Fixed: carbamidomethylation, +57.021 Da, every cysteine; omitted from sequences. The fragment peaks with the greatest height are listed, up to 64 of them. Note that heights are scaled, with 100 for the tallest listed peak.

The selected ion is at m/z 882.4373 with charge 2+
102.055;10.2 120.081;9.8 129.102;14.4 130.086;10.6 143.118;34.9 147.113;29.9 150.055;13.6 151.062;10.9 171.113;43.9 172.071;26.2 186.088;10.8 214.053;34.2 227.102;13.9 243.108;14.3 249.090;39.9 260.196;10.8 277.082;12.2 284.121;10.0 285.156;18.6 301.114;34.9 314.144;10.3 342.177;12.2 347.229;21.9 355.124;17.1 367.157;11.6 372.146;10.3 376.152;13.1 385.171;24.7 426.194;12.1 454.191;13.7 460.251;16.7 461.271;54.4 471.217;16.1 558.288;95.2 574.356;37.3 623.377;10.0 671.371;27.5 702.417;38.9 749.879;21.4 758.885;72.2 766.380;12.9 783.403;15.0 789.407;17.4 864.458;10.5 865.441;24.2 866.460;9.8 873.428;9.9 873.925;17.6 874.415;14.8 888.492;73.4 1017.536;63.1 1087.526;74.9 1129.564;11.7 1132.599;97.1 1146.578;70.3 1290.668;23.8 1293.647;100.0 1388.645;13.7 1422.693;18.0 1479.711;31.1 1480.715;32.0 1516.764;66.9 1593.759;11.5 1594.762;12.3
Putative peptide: VANGEFEEWQINSIK (confidence 99%)
PTMs: none; Molecular formula: C79H118N20O26; Theoretical neutral mass: 1762.8526 Da; Mass error: +4.2 ppm; Explained intensity: 51%; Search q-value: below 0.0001; Stretches of unproven order: V1-A2
Ions assigned: y1 147.11, y2 260.20, y3 347.23, y4 461.27, y5 574.36, y6 702.42, y7 888.49, y8 1017.54, y9 1146.58, y10 1293.65, y11 1422.69, y12 1479.71, y13 1593.76, b2 171.11, b3 285.16, b4 342.18, b5 471.22, y1-H2O 129.10, y1-NH3 130.09, b5-NH3 454.19, a2 143.12, prec-H2O++ 873.43, prec-NH3++ 873.93, int. NG 172.07, int. AN 186.09, int. ANG 243.11, int. NGE 301.11, imm(E) 102.06, imm(F) 120.08, y12 isotope 1480.72, y13 isotope 1594.76
Probably mixed in: TM(ox)PEGTPFVTLDGVER (2+), giving b2 249.09, y4 460.25, y7 789.41, y10 1132.60, y12 1290.67, y14 1516.76

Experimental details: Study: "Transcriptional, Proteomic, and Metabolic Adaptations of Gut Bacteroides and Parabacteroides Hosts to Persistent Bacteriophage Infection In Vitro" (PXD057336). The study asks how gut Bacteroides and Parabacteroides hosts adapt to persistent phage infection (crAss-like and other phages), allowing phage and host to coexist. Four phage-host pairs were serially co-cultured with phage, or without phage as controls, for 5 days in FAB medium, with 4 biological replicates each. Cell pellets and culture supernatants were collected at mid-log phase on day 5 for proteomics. Protein digestion was performed with trypsin. Which instrument and fragmentation? Orbitrap Exploris 480 and HCD.